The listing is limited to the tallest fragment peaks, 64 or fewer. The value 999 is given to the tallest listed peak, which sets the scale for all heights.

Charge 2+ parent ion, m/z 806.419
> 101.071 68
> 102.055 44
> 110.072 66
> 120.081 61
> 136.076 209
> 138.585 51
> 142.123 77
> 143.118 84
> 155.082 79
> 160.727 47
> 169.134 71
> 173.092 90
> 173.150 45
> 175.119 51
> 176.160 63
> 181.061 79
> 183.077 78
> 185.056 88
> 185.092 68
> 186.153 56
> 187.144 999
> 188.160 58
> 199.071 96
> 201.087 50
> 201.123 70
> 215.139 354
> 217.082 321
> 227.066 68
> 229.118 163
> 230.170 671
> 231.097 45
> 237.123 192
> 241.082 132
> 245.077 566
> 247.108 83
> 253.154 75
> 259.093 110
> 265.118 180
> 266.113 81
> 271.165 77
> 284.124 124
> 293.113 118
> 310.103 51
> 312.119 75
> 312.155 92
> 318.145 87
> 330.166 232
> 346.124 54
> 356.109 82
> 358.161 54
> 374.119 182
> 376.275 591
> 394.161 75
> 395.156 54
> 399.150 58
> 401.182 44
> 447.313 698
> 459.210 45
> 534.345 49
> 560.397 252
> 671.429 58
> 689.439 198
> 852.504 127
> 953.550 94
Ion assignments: 102.055 (E immonium) | 136.076 (Y immonium) | 155.082 (internal-AT-H2O) | 173.092 (internal-AT) | 183.077 (internal-EA-H2O) | 187.144 (a2) | 201.087 (internal-EA) | 201.123 (internal-LD-CO) | 215.139 (b2) | 217.082 (internal-DE-CO) | 227.066 (internal-DE-H2O) | 229.118 (internal-LD) | 230.170 (whole tag) | 231.097 (internal-EE-CO) | 237.123 (internal-TY-CO) | 241.082 (internal-EE-H2O) | 245.077 (internal-DE) | 247.108 (internal-TY-H2O) | 259.093 (internal-EE) | 265.118 (internal-TY) | 293.113 (internal-YE) | 312.155 (b3-H2O) | 330.166 (b3) | 356.109 (internal-DEE-H2O) | 358.161 (internal-LDE) | 374.119 (internal-DEE) | 376.275 (y1) | 394.161 (internal-TYE) | 447.313 (y2) | 459.210 (b4) | 560.397 (y3) | 671.429 (y4-H2O) | 689.439 (y4) | 852.504 (y5) | 953.550 (y6)
Sequence: TLDEEATYEIAK(tmt)
ID confidence: 99%
Modifications: a TMT 6/10/11-plex tag on K12; Theoretical neutral mass: 1610.8242 Da; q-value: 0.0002; Protein: DNA ligase 1 (DNAlig1, Q9W1H4); Precursor neutral mass: 1610.823 Da

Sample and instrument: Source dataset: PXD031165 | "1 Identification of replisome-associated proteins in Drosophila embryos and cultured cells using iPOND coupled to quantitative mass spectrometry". The sample analysed here came from Drosophila melanogaster. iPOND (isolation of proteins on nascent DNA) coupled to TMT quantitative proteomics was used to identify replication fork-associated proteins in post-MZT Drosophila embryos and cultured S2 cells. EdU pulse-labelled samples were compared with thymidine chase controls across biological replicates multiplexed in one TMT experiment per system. Sample details: material: whole embryos; time: 3-5 h after egg laying (post-MZT); extract: iPOND streptavidin pull-down of EdU-labelled nascent chromatin; multiplexed conditions: EdU pulse and thymidine chase replicates. Digestion enzyme: trypsin. Precursor fragmentation: HCD.